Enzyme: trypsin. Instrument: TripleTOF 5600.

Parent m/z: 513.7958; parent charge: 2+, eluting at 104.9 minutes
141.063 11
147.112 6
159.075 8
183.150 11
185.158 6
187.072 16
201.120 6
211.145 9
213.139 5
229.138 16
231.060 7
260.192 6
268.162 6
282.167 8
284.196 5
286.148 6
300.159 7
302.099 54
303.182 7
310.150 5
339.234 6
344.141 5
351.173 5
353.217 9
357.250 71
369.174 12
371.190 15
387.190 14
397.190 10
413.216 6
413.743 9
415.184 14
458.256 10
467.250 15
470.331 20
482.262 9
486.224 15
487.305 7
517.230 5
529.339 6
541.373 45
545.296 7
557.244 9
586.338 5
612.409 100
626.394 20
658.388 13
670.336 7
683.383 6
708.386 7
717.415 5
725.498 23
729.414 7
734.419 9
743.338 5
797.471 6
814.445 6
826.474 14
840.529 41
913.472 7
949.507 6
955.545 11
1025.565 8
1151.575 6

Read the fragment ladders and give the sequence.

Taking the precursor at m/z 513.7958 with its charge of 2+, we get a neutral mass of 1025.577 Da.

Beginning at water plus a proton (19.018), read the y ions from the C-terminus:
y1 147.112: +128.094 = K
y2 260.192: +113.080 = L/I
y3 357.250: +97.058 = P
y4 470.331: +113.081 = L/I
y5 541.373: +71.042 = A
y6 612.409: +71.036 = A
y7 725.498: +113.089 = L/I
y8 840.529: +115.031 = D
y9 955.545: +115.016 = D
Step from the last y ion to MH+: 71.04 = A

b ions in order from the N-terminus, measured from a proton (1.007):
b 187.072: +186.065 = a gap that may be W, or A + D, or E + G (this step gives no order)
b 302.099: +115.027 = D
b 415.184: +113.085 = L/I
b 486.224: +71.040 = A
b 670.336: +184.112 = a gap that may be A + L/I (this step gives no order)
Delta (MH+ - H2O - last b): 338.24 = a gap that this step does not resolve

For the matched peptide, ADDLAALPIK, the calculated mass is 1025.576 Da. These steps cannot tell L from I.

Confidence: high, 99%
Interpreted peaks:
y1	147.112
a2	159.075
int. LP-CO	183.150
b2	187.072
int. LP	211.145
int. DD	231.060
y2	260.192
b3	302.099
int. AALP	353.217
y3	357.250
int. DLAA	371.190
a4	387.190
b4	415.184
y4	470.331
b5	486.224
y5	541.373
y6	612.409
b7	670.336
y7	725.498
y8	840.529
y9	955.545